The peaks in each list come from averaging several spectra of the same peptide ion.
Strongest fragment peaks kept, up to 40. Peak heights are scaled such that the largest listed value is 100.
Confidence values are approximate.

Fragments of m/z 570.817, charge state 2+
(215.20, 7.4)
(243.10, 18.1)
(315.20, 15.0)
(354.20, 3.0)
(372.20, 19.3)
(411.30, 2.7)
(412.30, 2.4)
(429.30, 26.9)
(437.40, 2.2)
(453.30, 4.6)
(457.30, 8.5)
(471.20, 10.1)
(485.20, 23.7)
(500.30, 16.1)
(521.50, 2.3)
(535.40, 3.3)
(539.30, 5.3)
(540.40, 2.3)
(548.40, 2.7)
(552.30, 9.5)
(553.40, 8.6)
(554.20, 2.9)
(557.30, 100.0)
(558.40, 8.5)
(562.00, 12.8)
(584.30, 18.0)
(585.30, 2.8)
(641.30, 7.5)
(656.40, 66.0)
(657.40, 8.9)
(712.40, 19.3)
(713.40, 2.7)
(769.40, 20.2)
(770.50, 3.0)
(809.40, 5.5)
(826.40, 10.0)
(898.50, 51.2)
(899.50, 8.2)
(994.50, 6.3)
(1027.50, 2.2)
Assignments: 315.20: y3+, 429.30: y4+, 500.30: y5+, 557.30: y6+, 656.40: y7+, 769.40: y8+, 898.50: y9+, 1027.50: y10+, 243.10: b2+, 372.20: b3+, 485.20: b4+, 584.30: b5+, 641.30: b6+, 712.40: b7+, 826.40: b8+, 994.50: b10+, 411.30: y4-H2O+, 539.30: y6-H2O+, 354.20: b3-H2O+, 809.40: b8-NH3+, 215.20: a2+, 457.30: a4+, 562.00: precursor-H2O++, 540.40: y6-H2O+ iso1, 558.40: y6+ iso1, 585.30: b5+ iso1, 657.40: y7+ iso1, 713.40: b7+ iso1, 770.50: y8+ iso1, 899.50: y9+ iso1
Possible sequences:
  IEEIVGANPAK 99%
Monoisotopic mass: 1139.6186 Da; Intensity explained: 91%; Protein: Thioredoxin-1 (trx1, O14463); Organism: Schizosaccharomyces pombe; Residues the ladder does not order: P9-A10

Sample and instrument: Sample organism: Schizosaccharomyces pombe. The fragmentation method was CID. Fragment masses are of low resolution, good to about 0.5 m/z.